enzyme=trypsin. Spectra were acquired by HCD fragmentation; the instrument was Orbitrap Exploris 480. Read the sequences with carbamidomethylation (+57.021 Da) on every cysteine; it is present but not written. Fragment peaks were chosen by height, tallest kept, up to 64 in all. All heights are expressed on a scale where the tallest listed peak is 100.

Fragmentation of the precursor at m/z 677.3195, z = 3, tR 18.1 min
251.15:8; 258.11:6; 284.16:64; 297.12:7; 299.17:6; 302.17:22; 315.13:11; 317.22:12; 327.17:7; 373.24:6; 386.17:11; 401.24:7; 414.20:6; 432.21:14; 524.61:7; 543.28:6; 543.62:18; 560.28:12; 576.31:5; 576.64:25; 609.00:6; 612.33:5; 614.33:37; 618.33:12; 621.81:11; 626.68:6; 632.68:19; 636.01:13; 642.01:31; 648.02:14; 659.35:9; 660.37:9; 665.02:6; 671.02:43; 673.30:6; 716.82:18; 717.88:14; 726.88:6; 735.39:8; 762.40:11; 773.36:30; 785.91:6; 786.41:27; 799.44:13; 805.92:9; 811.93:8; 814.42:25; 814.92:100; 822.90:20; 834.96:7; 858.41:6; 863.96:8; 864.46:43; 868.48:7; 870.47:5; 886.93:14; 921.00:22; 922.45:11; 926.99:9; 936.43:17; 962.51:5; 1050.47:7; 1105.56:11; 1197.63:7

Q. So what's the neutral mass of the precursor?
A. Taking the proton mass 1.00728 off the m/z and then multiplying by 3 gives 2028.937 Da.

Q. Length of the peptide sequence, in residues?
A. Residue count: 20.

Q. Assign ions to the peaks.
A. y3 317.22; y8 936.43; y9 1050.47; y12^2 673.30; y13^2 716.82; y14^2 773.36; y15^2 822.90; y16^2 858.41; y17^2 886.93; y18^2 922.45; b3 258.11; b4 315.13; b5 386.17; b4-H2O 297.12

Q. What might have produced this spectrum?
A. ADAGAVISASHNPYEDN[Deamidated]GIK
Conf.: fairly high, 95%

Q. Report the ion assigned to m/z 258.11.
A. m/z 258.11 is assigned as b3, that is, the first 3 residues (ADA), charge 1+.